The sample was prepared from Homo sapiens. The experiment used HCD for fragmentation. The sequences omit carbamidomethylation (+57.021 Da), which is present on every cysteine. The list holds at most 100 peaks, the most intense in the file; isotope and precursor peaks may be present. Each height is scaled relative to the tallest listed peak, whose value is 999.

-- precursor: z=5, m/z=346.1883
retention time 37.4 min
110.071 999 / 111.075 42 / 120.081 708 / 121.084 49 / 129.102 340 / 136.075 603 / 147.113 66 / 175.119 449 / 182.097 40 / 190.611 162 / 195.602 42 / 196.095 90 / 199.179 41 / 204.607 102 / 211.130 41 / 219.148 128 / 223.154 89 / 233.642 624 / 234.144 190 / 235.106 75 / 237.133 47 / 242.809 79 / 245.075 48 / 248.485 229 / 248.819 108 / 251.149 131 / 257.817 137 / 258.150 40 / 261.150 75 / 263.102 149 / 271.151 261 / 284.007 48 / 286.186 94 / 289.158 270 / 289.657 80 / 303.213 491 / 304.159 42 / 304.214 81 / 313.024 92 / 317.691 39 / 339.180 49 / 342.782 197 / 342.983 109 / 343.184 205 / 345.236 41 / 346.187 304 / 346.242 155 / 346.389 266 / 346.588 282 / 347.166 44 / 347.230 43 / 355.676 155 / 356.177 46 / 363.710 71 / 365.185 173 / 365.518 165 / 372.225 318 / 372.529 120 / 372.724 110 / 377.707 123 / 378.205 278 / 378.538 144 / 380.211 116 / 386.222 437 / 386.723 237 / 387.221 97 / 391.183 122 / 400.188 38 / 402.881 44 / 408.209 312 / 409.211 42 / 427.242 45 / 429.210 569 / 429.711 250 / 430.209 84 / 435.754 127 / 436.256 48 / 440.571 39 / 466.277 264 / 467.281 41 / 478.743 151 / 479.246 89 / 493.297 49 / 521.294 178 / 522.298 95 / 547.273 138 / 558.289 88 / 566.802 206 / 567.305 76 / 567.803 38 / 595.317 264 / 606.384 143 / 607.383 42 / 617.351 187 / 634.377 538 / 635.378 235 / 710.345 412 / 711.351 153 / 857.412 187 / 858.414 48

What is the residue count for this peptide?
It contains 13 residues.

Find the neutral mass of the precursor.
1725.905 Da, calculated as (m/z − 1.00728) × 5.

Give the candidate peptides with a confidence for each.
RNHLLHVFDEYKR (confident)

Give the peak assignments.
- 175.119: y1+
- 303.213: y2+
- 466.277: y3+
- 233.642: y3++
- 595.317: y4+
- 710.345: y5+
- 355.676: y5++
- 857.412: y6+
- 429.210: y6++
- 478.743: y7++
- 547.273: y8++
- 365.185: y8+++
- 402.881: y9+++
- 440.571: y10+++
- 271.151: b2+
- 408.209: b3+
- 204.607: b3++
- 521.294: b4+
- 261.150: b4++
- 634.377: b5+
- 317.691: b5++
- 386.222: b6++
- 257.817: b6+++
- 435.754: b7++
- 566.802: b9++
- 378.205: b9+++
- 286.186: y2-NH3+
- 289.158: y4-H2O++
- 391.183: b3-NH3+
- 195.602: b3-H2O++
- 196.095: b3-NH3++
- 617.351: b5-NH3+
- 377.707: b6-NH3++
- 427.242: b7-NH3++
- 558.289: b9-NH3++
- 380.211: a3+
- 493.297: a4+
- 606.384: a5+
- 342.782: p-NH3^5
- 346.187: p^5
- 223.154: int. HL-CO
- 235.106: int. FD-CO
- 237.133: int. HV
- 245.075: int. DE
- 251.149: int. HL
- 263.102: int. FD
- 110.071: imm. H
- 120.081: imm. F
- 136.075: imm. Y
- 111.075: imm. H 13C
- 121.084: imm. F 13C
- 234.144: y3++ 13C
- 258.150: b6+++ 13C
- 289.657: y4-H2O++ 13C
- 304.214: y2+ 13C
- 342.983: p-NH3^5 13C
- 343.184: p-NH3^5 13C2
- 346.389: p^5 13C
- 346.588: p^5 13C2
- 356.177: y5++ 13C
- 365.518: y8+++ 13C
- 378.538: b9+++ 13C
- 386.723: b6++ 13C
- 387.221: b6++ 13C2
- 409.211: b3+ 13C
- 429.711: y6++ 13C
- 430.209: y6++ 13C2
- 436.256: b7++ 13C
- 467.281: y3+ 13C
- 479.246: y7++ 13C
- 522.298: b4+ 13C
- 567.305: b9++ 13C
- 567.803: b9++ 13C2
- 607.383: a5+ 13C
- 635.378: b5+ 13C
- 711.351: y5+ 13C
- 858.414: y6+ 13C